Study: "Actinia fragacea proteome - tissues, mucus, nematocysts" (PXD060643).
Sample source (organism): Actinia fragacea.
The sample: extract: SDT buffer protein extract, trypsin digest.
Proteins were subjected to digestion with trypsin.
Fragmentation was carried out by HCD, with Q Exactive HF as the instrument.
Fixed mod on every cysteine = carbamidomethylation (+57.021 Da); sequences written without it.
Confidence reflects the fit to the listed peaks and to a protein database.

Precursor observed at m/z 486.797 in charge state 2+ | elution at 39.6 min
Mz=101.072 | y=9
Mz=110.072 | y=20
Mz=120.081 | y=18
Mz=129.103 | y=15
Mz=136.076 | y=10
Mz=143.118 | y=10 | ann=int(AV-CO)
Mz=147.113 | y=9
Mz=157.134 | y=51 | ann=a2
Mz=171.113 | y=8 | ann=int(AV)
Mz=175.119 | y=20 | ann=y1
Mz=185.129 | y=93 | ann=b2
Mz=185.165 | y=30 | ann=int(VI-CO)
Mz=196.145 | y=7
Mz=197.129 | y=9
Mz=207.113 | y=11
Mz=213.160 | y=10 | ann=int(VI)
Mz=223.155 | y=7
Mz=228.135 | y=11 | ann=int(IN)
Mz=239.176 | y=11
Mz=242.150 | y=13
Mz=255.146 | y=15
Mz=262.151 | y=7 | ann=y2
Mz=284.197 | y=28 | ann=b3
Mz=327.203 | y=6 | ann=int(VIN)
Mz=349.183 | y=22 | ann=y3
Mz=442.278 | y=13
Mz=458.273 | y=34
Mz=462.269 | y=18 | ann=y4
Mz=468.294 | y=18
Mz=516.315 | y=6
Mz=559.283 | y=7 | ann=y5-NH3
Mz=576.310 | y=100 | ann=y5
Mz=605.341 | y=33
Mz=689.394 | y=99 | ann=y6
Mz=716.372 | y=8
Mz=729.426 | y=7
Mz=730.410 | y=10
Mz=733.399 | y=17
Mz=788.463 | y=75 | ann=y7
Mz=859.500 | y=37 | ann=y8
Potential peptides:
- LAVINLSSR | 0.99
Calculated mass: 971.5764 Da; Matched intensity: 68%; Backbone bonds with an ion: 8 of 8; Source protein: Serine/arginine-rich splicing factor 5-like (LOC116291321, A0A6P8HF34); Position in protein: 112-120; Precursor neutral mass: 971.579 Da